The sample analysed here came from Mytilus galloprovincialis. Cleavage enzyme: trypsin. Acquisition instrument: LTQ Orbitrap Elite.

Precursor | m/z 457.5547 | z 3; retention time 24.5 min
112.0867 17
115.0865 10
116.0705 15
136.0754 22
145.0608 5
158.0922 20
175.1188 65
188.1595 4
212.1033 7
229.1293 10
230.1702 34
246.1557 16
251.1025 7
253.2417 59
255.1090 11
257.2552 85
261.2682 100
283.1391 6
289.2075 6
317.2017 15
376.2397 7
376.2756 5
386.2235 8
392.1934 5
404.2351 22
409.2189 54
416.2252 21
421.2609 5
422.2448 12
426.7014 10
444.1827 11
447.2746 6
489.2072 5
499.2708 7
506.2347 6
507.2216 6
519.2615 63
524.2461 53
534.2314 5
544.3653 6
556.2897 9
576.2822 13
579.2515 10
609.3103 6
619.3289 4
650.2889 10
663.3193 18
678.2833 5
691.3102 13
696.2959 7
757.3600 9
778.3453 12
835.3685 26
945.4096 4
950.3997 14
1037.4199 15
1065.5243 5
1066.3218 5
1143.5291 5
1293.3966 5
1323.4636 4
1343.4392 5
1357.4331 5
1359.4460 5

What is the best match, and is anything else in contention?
{"[TMT6plex]-SSN[Deamidated]GDRDYAR": "99%"}

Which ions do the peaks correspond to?
immonium R-NH3: 112.09
immonium Y: 136.08
y1-NH3: 158.09
y1: 175.12
y2-NH3: 229.13
whole tag: 230.17
y2: 246.16
a1: 289.21
b1: 317.20
a2: 376.24
b2-H2O: 386.22
y3-NH3: 392.19
b2: 404.24
y3: 409.22
y7++: 426.70
N[Deamidated]GDR internal: 444.18
y4-H2O: 506.23
y4-NH3: 507.22
b3: 519.26
y4: 524.25
b4: 576.28
y5-NH3: 663.32
b5: 691.31
y6-NH3: 778.35
y7-NH3: 835.37
b7-NH3: 945.41
y8-NH3: 950.40
y9-NH3: 1037.42

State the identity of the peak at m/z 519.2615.
m/z 519.2615 is identified as b3, representing the first 3 residues (SSN), charge 1+.

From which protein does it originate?
Collagen, type VI, alpha (MGAL_10B022863, A0A8B6H779), residues 5232 to 5241.

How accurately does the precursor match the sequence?
Calc. m/z 457.5548, error -0.2 ppm.

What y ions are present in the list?
y1, y2, y3, y4 and y7.